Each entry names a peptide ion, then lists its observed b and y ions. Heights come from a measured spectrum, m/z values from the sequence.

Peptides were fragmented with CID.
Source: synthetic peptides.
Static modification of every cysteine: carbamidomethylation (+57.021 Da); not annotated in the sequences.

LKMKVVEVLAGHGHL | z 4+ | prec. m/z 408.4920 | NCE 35
```
132.102   4 (y(1))
187.117   3 (b(3)(2+))
200.802   5 (b(5)(3+))
232.124   6 (y(4)(2+))
242.186   6 (b(2))
251.165   2 (b(4)(2+))
260.635   7 (y(5)(2+))
276.839   4 (b(7)(3+))
296.154   7 (y(6)(2+))
300.699   7 (b(5)(2+))
326.182   6 (y(3))
344.526   9 (y(10)(3+))
347.556   2 (b(9)(3+))
350.233   5 (b(6)(2+))
352.696   13 (y(7)(2+))
371.235   6 (b(10)(3+))
373.227   3 (b(3))
377.549   4 (y(11)(3+))
390.242   3 (b(11)(3+))
402.230   22 (y(8)(2+))
414.754   2 (b(7)(2+))
420.247   5 (y(12)(3+))
435.929   3 (b(12)(3+))
463.241   6 (y(4))
464.288   100 (b(8)(2+))
466.751   22 (y(9)(2+))
500.622   14 (b(14)(3+))
501.322   28 (b(4))
506.626   52 (y(14)(3+))
516.285   18 (y(10)(2+))
520.263   15 (y(5))
520.830   12 (b(9)(2+))
556.349   5 (b(10)(2+))
565.819   13 (y(11)(2+))
584.860   1 (b(11)(2+))
591.300   13 (y(6))
600.390   3 (b(5))
629.867   9 (y(12)(2+))
695.387   2 (y(13)(2+))
699.459   2 (b(6))
704.384   5 (y(7))
803.452   2 (y(8))
828.501   2 (b(7))
927.570   2 (b(8))
```

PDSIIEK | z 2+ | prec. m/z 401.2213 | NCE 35
```
147.113   21 (y(1))
213.087   30 (b(2))
276.155   13 (y(2))
300.119   12 (b(3))
389.239   33 (y(3))
413.203   12 (b(4))
502.324   12 (y(4))
526.287   10 (b(5))
589.356   100 (y(5))
655.330   14 (b(6))
704.383   80 (y(6))
```

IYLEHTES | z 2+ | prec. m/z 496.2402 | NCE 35
```
235.092   1 (y(2))
237.103   4 (y(4)(2+))
277.155   40 (b(2))
336.140   1 (y(3))
390.239   6 (b(3))
439.698   5 (y(7)(2+))
443.719   43 (b(7)(2+))
473.199   7 (y(4))
519.281   1 (b(4))
602.242   13 (y(5))
656.340   3 (b(5))
715.326   100 (y(6))
757.388   2 (b(6))
878.389   12 (y(7))
886.430   13 (b(7))
```

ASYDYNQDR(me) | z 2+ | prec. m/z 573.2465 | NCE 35
```
189.135   3 (y(1))
304.162   20 (y(2))
322.140   2 (b(3))
432.220   10 (y(3))
437.167   16 (b(4))
494.212   100 (y(7)(2+))
537.728   13 (y(8)(2+))
546.263   42 (y(4))
600.230   12 (b(5))
709.326   36 (y(5))
714.273   4 (b(6))
824.353   48 (y(6))
842.332   4 (b(7))
957.358   5 (b(8))
987.417   14 (y(7))
```